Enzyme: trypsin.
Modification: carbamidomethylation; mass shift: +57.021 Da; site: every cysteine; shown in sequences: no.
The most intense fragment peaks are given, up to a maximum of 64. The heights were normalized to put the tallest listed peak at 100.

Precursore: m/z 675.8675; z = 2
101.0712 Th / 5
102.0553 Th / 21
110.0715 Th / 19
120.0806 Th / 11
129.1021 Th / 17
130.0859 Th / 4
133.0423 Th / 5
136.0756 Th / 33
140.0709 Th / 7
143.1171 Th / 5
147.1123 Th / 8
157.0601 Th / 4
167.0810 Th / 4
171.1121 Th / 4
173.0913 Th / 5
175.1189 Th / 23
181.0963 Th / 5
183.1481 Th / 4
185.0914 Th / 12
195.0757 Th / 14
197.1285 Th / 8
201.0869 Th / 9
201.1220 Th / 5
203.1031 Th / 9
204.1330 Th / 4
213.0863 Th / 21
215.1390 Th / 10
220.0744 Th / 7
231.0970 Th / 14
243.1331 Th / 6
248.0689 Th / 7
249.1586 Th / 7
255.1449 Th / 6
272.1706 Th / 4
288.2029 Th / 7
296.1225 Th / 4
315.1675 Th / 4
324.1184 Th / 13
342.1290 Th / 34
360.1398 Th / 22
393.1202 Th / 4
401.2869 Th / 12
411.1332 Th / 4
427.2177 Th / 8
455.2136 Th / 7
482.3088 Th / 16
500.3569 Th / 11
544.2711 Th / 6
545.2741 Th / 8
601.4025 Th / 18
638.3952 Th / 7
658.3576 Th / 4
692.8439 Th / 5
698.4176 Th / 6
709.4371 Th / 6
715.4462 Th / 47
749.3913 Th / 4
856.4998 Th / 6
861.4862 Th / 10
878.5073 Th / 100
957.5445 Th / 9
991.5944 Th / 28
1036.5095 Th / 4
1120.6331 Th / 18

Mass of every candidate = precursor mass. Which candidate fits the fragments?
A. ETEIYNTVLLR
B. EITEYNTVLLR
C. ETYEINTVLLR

Answer: A
Matched b and y ions per candidate: 11 for A, 8 for B and 8 for C.

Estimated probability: 99%
Peak labels:
175.1189  y1
288.2029  y2
401.2869  y3
500.3569  y4
601.4025  y5
715.4462  y6
878.5073  y7
991.5944  y8
1120.6331  y9
231.0970  b2
360.1398  b3
698.4176  y6-NH3
861.4862  y7-NH3
213.0863  b2-H2O
342.1290  b3-H2O
455.2136  b4-H2O
102.0553  a1
203.1031  a2
201.1220  int. TV
215.1390  int. EI-CO
243.1331  int. EI
315.1675  int. NTV
136.0756  imm. Y